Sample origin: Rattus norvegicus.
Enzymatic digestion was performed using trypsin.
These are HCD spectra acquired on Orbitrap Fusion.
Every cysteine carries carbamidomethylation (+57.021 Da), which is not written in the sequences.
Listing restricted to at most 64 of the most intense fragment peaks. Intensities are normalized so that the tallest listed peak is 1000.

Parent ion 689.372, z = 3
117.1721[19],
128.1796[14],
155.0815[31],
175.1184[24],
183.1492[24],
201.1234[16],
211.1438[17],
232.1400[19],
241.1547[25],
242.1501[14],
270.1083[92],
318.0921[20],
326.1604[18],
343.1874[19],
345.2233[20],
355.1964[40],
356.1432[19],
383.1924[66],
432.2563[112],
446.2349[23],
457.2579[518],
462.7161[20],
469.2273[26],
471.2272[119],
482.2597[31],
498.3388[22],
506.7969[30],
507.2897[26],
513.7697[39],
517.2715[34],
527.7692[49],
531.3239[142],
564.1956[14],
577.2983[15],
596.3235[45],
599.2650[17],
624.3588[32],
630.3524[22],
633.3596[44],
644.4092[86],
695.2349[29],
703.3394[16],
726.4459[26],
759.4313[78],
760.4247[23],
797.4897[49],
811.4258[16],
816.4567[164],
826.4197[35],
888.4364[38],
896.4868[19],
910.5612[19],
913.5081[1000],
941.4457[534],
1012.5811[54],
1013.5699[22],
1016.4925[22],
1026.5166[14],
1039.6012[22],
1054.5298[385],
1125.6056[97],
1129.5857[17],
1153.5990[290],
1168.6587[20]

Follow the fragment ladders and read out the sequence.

Precursor m/z 689.372, charge 3+, neutral mass 2065.094 Da.

Starting from water plus a proton (19.018), the y series reads from the C-terminus:
y1 175.1184: +156.1006 = R
y2 232.1400: +57.0216 = G
y3 345.2233: +113.0833 = L/I
y4 432.2563: +87.0330 = S
y5 531.3239: +99.0676 = V
y6 644.4092: +113.0853 = L/I
y7 759.4313: +115.0221 = D
y8 816.4567: +57.0254 = G
y9 913.5081: +97.0514 = P
y10 1012.5811: +99.0730 = V
Remainder from the last y ion to MH+: 1053.52 = a stretch of undetermined residues

b ladder, read from the N-terminal end, beginning with a proton (1.007):
b2 343.1874: +342.1801 = possibly R + W (order not shown)
b? 624.3588: +281.1714 = a stretch of undetermined residues
b? 826.4197: +202.0609 = possibly A + M, or D + S (order not shown)
b? 941.4457: +115.0260 = D
b? 1054.5298: +113.0841 = L/I
b? 1153.5990: +99.0692 = V

Reading, N- to C-terminus: [gap 342.1801][gap 281.1714][gap 202.0609]DLVPGDLVSLGR (unresolved stretches are given as masses). Read L as L or I.

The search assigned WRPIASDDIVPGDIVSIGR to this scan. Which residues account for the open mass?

342.1801 Da is WR, whose residues add up to 342.180.
281.1714 Da is PIA, whose residues add up to 281.174.
202.0609 Da is SD, whose residues add up to 202.059.
Calculated mass 2065.096 Da; observed 2065.094 Da.

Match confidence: 99%
Ions assigned: {"internal PG": 155.0815, "y1": 175.1184, "internal PI-CO": 183.1492, "internal SI": 201.1234, "internal PI": 211.1438, "y2": 232.1400, "internal PGD": 270.1083, "internal SDD": 318.0921, "b2-NH3": 326.1604, "b2": 343.1874, "y3": 345.2233, "internal PGDI": 383.1924, "y4": 432.2563, "y9²⁺": 457.2579, "b8-NH3²⁺": 462.7161, "b8²⁺": 471.2272, "internal PGDIV": 482.2597, "y10²⁺": 506.7969, "b9²⁺": 527.7692, "y5": 531.3239, "b10²⁺": 577.2983, "internal PIASDD": 599.2650, "b5": 624.3588, "y6": 644.4092, "b13-NH3²⁺": 703.3394, "y7": 759.4313, "y8": 816.4567, "b7": 826.4197, "y9-NH3": 896.4868, "y9": 913.5081, "b8": 941.4457, "y10": 1012.5811, "b9": 1054.5298, "a10": 1125.6056, "b10": 1153.5990}